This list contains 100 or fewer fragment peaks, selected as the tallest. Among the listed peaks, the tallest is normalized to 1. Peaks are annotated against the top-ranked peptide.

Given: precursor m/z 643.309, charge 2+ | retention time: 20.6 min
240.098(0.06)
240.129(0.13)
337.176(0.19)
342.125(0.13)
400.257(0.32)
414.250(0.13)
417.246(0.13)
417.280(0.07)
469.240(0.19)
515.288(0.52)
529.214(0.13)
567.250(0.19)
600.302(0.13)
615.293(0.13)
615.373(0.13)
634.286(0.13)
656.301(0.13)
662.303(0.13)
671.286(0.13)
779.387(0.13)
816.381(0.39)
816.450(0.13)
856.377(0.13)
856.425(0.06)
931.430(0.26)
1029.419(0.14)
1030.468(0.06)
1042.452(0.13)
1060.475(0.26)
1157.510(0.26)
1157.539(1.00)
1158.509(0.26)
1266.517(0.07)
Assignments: {"y3": 400.257, "y4": 515.288, "b5": 656.301, "y6": 816.381, "y7": 931.430, "b8": 1042.452, "y8": 1060.475, "y9": 1157.510, "y9 13C": 1158.509}
Putative IDs: {"KPEDWDDRPK": "secure, 99%"}
Mods: none | Molecular formula: C56H84N16O19 | Share of listed intensity explained: 40% | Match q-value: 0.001 | Precursor neutral mass: 1284.603 Da | Stretches of unproven order: P9-K10

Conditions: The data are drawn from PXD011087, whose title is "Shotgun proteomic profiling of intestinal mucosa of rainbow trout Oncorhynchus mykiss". The material is from Oncorhynchus mykiss. Experimental condition: material: posterior intestinal mucosa; treatment: Yersinia ruckeri biotype 1 (CSF007-82) bath exposure; time: 3 days post exposure; extract: FASP tryptic digest. The digest was prepared with trypsin. Instrument: TripleTOF 5600.